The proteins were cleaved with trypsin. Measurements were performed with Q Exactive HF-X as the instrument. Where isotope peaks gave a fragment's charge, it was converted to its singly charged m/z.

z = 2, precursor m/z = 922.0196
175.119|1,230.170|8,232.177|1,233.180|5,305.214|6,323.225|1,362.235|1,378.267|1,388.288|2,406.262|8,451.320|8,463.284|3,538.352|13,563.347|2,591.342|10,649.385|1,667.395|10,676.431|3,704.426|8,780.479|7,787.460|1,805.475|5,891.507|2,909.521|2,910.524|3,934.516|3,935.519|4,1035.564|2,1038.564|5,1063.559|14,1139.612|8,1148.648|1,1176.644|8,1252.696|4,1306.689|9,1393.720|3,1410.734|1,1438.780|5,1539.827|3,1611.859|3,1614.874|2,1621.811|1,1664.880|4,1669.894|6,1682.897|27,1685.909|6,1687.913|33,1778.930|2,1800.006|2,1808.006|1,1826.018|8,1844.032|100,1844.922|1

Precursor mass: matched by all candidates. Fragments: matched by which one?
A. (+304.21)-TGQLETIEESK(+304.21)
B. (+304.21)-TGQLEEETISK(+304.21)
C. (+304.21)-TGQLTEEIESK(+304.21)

The answer is C. Per candidate, the matched b and y ions number 12 for A, 8 for B and 16 for C.

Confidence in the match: almost certain, 99%
Ion assignments: 305.214 intact tag, 378.267 a1, 406.262 b1, 451.320 y1, 463.284 b2, 538.352 y2, 563.347 a3, 591.342 b3, 649.385 y3-H2O, 667.395 y3, 676.431 a4, 704.426 b4, 780.479 y4, 787.460 b5-H2O, 805.475 b5, 891.507 y5-H2O, 909.521 y5, 934.516 b6, 1035.564 a7, 1038.564 y6, 1063.559 b7, 1139.612 y7, 1148.648 a8, 1176.644 b8, 1252.696 y8